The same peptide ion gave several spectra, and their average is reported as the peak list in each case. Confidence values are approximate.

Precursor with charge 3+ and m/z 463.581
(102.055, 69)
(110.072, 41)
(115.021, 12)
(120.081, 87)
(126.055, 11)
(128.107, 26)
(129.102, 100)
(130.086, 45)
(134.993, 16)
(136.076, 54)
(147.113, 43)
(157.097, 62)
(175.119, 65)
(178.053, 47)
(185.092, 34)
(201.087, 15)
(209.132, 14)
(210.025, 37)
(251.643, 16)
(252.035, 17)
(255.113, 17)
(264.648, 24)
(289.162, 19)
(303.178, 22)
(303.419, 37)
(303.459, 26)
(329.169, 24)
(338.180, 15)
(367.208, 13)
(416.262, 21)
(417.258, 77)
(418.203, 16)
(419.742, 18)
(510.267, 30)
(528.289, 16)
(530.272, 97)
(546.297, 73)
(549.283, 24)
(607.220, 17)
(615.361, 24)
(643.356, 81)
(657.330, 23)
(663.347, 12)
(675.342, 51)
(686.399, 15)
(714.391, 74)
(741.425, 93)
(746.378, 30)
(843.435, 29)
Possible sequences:
  E[Glu->pyro-Glu]RVYLAEEGGRK (very strong, 99%)
Calculated mass: 1387.7208 Da
Explained intensity: 54%
Cleavages seen: 7 of 11
From protein: Protease 7 (ompT, P09169)
Residues: 47-58
Protein's organism: Escherichia coli
Residues whose order the peaks leave open: E1-V3, G9-R11
Fragment annotation: imm(E) 102.055; y1-H2O 129.102; y1-NH3 130.086; imm(Y) 136.076; y1 147.113; int AE 201.087; y4^2+ 209.132; y5-H2O^2+ 264.648; y6-H2O^2+ 329.169; b3 367.208; y4 417.258; y5-H2O 528.289; b4 530.272; y5 546.297; a5 615.361; b5 643.356; y6-H2O 657.330; y6 675.342; a6 686.399; b6 714.391; y7 746.378; b7 843.435

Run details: Source organism: Escherichia coli. Which fragmentation method? HCD.